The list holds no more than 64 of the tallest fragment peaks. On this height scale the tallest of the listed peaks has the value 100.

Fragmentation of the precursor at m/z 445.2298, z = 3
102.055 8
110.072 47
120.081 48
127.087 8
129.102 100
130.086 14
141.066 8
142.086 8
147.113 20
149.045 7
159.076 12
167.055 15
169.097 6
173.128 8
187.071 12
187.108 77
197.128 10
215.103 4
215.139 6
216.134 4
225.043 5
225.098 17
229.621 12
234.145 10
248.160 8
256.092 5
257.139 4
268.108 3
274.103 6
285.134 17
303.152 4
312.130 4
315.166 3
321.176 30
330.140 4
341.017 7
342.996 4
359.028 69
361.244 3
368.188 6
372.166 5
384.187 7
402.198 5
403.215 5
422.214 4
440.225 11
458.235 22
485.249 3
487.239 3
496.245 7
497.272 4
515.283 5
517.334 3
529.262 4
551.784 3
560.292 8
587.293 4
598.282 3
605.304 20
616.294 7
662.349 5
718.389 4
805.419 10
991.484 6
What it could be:
1. DVKGESLFHSSK, 99%
Modifications: none
Calculated monoisotopic mass: 1332.6674 Da
Precursor error: +0.1 ppm
Matched intensity: 73%
Bonds covered: 9 of 11
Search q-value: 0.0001
Order not fixed by the main ion series: D1-V2, G4-E5
Fragment matches: 102.055 -> imm E | 110.072 -> imm H | 120.081 -> imm F | 129.102 -> y1-H2O | 130.086 -> y1-NH3 | 147.113 -> y1 | 159.076 -> int(GE-CO) | 187.071 -> int(GE) | 187.108 -> a2 | 215.103 -> b2 | 216.134 -> y2-H2O | 225.098 -> int(HS) | 229.621 -> y4(2+) | 234.145 -> y2 | 256.092 -> int(GES-H2O) | 257.139 -> int(FH-CO) | 274.103 -> int(GES) | 285.134 -> int(FH) | 303.152 -> y5(2+) | 312.130 -> int(HSS) | 315.166 -> int(KGE) | 321.176 -> y3 | 372.166 -> int(FHS) | 402.198 -> int(KGES) | 403.215 -> y7(2+) | 440.225 -> y4-H2O | 458.235 -> y4 | 485.249 -> int(SLFH) | 487.239 -> y9-H2O(2+) | 496.245 -> y9(2+) | 529.262 -> b5 | 551.784 -> y10-NH3(2+) | 560.292 -> y10(2+) | 587.293 -> y5-H2O | 598.282 -> b6-H2O | 605.304 -> y5 | 616.294 -> b6 | 718.389 -> y6 | 805.419 -> y7 | 991.484 -> y9

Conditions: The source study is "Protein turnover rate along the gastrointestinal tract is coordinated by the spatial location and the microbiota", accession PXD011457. Species of origin: Mus musculus. The sample: fraction: SAX fraction pH 3. Enzyme used for proteolysis: trypsin. Fragmentation mode: HCD.